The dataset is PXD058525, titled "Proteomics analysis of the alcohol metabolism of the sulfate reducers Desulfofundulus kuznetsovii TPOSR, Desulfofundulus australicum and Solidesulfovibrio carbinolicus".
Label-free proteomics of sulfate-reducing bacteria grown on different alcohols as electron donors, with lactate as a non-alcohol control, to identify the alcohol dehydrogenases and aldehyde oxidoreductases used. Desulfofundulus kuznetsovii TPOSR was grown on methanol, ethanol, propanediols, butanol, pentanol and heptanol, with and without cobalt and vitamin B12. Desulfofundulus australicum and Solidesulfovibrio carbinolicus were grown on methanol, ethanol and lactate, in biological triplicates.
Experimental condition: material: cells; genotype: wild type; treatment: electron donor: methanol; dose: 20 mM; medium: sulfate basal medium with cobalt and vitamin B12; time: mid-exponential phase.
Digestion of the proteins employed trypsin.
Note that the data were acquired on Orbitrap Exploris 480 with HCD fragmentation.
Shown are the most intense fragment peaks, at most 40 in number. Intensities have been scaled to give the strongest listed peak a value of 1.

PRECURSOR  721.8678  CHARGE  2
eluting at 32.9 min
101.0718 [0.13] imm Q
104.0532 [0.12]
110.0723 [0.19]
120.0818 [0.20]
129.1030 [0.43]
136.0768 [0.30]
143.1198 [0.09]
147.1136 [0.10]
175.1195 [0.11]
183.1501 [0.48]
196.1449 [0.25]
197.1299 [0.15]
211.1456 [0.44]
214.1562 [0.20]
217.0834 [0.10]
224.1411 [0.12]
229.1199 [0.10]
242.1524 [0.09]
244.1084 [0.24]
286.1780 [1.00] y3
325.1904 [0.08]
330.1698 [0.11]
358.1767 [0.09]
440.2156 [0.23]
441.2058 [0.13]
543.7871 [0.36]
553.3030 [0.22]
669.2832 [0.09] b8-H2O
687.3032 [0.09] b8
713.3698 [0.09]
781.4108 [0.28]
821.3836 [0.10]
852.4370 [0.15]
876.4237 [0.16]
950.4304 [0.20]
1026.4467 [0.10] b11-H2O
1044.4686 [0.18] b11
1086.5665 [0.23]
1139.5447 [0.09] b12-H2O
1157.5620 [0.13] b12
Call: SGGDAEGLTQQLPLG
Reliability: 60%
Alternatives: none close